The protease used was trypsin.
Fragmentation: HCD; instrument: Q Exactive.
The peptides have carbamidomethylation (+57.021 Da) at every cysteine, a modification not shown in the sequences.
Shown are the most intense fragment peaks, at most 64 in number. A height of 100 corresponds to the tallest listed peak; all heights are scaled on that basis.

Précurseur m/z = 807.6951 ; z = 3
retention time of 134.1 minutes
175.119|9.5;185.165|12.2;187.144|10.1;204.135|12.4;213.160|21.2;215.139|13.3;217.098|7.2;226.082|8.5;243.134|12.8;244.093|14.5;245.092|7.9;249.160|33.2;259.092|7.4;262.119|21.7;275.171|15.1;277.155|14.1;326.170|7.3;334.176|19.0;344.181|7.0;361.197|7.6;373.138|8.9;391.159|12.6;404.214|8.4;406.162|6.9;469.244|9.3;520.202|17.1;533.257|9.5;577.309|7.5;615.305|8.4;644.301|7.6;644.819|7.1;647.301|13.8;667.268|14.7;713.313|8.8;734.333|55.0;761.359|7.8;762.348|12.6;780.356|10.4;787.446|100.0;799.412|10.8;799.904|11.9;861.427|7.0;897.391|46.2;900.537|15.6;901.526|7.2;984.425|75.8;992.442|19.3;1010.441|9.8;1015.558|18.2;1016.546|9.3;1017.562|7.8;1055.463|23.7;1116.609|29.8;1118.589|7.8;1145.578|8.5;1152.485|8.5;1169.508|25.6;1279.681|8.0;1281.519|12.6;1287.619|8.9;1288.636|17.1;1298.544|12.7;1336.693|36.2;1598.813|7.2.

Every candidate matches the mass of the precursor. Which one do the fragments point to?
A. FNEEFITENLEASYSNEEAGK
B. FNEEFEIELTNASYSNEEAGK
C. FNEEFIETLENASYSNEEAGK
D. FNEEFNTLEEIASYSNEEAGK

C, that is, FNEEFIETLENASYSNEEAGK. b and y ion matches: 15 for A, 14 for B, 17 for C and 13 for D.

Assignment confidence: 99%
What each peak is: 187.144 -> int. TL-CO, 204.135 -> y2, 215.139 -> int. TL, 226.082 -> int. NE-H2O, 243.134 -> int. IE, 244.093 -> int. NE, 245.092 -> b2-NH3, 259.092 -> int. EE, 262.119 -> b2, 275.171 -> y3, 326.170 -> int. IET-H2O, 344.181 -> int. IET, 373.138 -> int. NEE, 391.159 -> b3, 404.214 -> y4, 406.162 -> int. EEF, 520.202 -> b4, 533.257 -> y5, 647.301 -> y6, 667.268 -> b5, 734.333 -> y7, 762.348 -> b6-H2O, 780.356 -> b6, 897.391 -> y8, 984.425 -> y9, 992.442 -> b8-H2O, 1010.441 -> b8, 1055.463 -> y10, 1152.485 -> y11-NH3, 1169.508 -> y11, 1281.519 -> y12-NH3, 1298.544 -> y12